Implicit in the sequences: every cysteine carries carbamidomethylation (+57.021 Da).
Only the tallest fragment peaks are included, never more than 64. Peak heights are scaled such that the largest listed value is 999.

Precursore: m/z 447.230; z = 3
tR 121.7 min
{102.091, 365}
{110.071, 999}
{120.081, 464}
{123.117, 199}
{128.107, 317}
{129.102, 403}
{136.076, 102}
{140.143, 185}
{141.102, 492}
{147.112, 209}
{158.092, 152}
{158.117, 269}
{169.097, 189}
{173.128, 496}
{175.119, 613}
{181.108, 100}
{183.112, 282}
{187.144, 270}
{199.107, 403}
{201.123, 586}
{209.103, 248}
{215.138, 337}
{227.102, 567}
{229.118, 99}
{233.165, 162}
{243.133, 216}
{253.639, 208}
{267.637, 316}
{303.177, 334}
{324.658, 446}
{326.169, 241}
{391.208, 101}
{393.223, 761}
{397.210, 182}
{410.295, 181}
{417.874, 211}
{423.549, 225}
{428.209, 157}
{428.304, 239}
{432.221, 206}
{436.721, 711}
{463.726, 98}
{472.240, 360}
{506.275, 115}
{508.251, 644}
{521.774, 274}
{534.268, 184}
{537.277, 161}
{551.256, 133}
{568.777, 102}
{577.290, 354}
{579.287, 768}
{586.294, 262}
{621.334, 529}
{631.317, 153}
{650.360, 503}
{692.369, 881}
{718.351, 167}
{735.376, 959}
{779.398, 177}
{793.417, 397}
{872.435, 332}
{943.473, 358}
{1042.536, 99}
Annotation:
175.12: y1
393.22: y3
508.25: y4
621.33: y5
735.38: y6
872.44: y7
436.72: y7^2
943.47: y8
472.24: y8^2
1042.54: y9
521.77: y9^2
586.29: y10^2
423.55: y11^3
169.10: b2
397.21: b4
158.09: y1-NH3
718.35: y6-NH3
428.21: y7-NH3^2
463.73: y8-NH3^2
577.29: y10-H2O^2
141.10: a2
181.11: int. AH-CO
199.11: int. PE-CO
201.12: int. EV-CO
209.10: int. AH
227.10: int. PE
229.12: int. EV
326.17: int. PEV
534.27: int. PEVAH
110.07: imm H
120.08: imm F
Sequences that fit:
1) APEVAHNLDFAR - 99%
Modified residues: none; Theoretical neutral mass: 1338.6680 Da; Cleavages seen: 10 of 11; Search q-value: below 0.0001; Observed mass: 1338.668 Da; Order not shown by the fragments: F10-A11

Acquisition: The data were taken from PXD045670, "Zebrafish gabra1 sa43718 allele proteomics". Species: Danio rerio. Sample details: material: whole brain homogenate. Proteins were proteolysed with trypsin. The instrument was Q Exactive.